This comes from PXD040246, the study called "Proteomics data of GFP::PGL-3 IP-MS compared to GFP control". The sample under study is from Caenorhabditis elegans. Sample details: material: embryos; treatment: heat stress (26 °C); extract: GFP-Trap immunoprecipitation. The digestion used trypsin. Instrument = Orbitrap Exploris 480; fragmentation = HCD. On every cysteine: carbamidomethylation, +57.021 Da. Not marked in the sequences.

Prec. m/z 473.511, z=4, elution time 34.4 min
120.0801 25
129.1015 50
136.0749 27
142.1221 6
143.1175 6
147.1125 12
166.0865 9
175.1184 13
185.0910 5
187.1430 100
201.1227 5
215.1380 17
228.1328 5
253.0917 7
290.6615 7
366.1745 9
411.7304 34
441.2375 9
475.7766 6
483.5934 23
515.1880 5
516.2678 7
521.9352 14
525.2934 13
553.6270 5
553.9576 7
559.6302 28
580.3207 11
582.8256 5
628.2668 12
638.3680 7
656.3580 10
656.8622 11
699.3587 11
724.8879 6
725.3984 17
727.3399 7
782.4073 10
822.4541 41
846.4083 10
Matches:
* TIIDHFDVKPSINHVR - very strong
Mods: none
Chemical formula: C85H135N25O24
Intensity explained: 68%
Cleavages seen: 11 of 15
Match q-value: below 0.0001
Source protein: GCS light chain (gclm-1, A9CZN9)
Location: 187-202
Species: Caenorhabditis elegans
Neutral mass: 1890.015 Da
Matched peaks: 120.0801 imm(F); 175.1184 y1; 185.0910 internal-PS; 187.1430 a2; 201.1227 internal-SI; 215.1380 b2; 228.1328 internal-IN; 253.0917 internal-DH; 366.1745 internal-IDH; 411.7304 y7 2+; 475.7766 y8 2+; 483.5934 y12 3+; 515.1880 internal-DHFD; 521.9352 y13 3+; 525.2934 y4; 559.6302 y14 3+; 582.8256 y10 2+; 638.3680 y5; 656.3580 y11 2+; 656.8622 y11 2+ M+1; 724.8879 y12 2+; 725.3984 y6; 782.4073 y13 2+; 822.4541 y7